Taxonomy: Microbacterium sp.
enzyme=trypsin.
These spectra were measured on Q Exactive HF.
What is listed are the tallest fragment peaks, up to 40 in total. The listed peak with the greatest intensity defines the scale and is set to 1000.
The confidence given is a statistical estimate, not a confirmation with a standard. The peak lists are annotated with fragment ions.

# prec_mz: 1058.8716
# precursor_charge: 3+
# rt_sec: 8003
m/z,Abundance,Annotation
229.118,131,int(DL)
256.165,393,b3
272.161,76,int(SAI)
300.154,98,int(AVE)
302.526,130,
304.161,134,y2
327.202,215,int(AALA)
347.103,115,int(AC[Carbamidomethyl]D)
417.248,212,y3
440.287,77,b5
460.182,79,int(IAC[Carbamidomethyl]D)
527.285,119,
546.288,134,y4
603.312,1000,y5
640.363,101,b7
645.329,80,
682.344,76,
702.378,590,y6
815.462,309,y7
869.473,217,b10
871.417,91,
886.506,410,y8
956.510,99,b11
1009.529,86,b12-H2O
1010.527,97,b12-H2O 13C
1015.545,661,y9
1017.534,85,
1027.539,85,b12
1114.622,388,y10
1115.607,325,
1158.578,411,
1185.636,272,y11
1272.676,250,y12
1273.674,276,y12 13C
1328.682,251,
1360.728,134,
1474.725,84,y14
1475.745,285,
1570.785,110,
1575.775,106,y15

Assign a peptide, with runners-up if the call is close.
1) LAALAAETGASAIAC[Carbamidomethyl]DLTDSSAVEALVGEIER - 98%

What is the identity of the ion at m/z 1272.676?
m/z: 1272.676 | Ion: y12 | Description: the last 12 residues (SAVEALVGEIER), charge 1+